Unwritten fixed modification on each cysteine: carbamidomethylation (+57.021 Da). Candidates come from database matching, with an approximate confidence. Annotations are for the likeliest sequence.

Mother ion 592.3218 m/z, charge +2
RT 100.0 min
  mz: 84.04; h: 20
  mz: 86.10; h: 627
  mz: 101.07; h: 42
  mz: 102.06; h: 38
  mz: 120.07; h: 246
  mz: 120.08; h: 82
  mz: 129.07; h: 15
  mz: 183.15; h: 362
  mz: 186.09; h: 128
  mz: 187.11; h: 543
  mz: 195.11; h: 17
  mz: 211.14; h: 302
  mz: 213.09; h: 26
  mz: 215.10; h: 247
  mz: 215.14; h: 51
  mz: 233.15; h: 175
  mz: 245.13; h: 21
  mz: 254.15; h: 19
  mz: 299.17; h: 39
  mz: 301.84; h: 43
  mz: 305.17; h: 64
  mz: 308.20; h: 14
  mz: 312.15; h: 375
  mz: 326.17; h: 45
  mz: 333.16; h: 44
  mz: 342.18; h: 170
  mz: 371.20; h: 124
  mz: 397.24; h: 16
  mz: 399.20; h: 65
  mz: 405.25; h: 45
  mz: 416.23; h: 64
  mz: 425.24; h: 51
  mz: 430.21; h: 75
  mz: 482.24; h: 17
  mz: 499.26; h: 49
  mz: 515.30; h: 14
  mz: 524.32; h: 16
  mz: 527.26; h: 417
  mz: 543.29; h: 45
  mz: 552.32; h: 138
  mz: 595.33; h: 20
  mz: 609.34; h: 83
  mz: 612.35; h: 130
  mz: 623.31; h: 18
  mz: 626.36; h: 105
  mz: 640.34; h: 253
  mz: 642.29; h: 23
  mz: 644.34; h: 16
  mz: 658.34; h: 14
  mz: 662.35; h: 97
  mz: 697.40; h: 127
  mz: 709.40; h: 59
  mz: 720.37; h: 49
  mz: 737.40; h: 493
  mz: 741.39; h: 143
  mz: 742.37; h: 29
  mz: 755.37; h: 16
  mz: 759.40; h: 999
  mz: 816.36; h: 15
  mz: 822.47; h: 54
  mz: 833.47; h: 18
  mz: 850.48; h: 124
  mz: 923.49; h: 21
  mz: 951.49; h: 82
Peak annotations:
ion	m/z
y1 +T	120.07
y2 +L	233.15
y6	662.35
y7 +P	759.40
b2 +DV	215.10
b3 +P	312.15
b4 +L	425.24
b9	951.49
y1-H2O	102.06
y2-H2O	215.14
y6-H2O	644.34
y7-H2O	741.39
y7-NH3	742.37
a2	187.11
a4	397.24
a9	923.49
internal PL-CO	183.15
internal GQ	186.09
internal PP	195.11
internal PL	211.14
internal PF	245.13
internal GQL	299.17
internal PLP	308.20
internal FGQ	333.16
internal PPF	342.18
internal PPFG	399.20
internal PLPP	405.25
internal PFGQ	430.21
internal PPFGQ	527.26
internal PFGQL	543.29
internal PLPPF	552.32
internal PLPPFG	609.34
internal PPFGQL	640.34
immonium Q-NH3	84.04
immonium L/I	86.10
immonium Q	101.07
immonium F	120.08
Candidate: DVPLPPFGQLT
Match confidence: 99%
Mods: none; Theoretical neutral mass: 1182.6285 Da; Precursor mass error: +0.5 ppm; Matched intensity: 78%; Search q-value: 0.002; Source protein: Amidase domain-containing protein (SMACR_07005, A0A8S8ZT19); Location: 398-408; Neutral mass: 1182.629 Da; Cleavage: one end was not made by the enzyme; Stretches of unproven order: D1-V2, P6-Q9

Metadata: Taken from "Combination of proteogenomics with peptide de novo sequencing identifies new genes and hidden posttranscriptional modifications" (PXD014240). Sample: Sordaria macrospora. Recorded for this sample: strain: R19027 (wild type); genotype: wild type; genome: PRJNA391581; material: mycelium; time: 7 days; medium: BMM liquid medium; method: trypsin digestion, pH 8. Digestion of the proteins employed trypsin.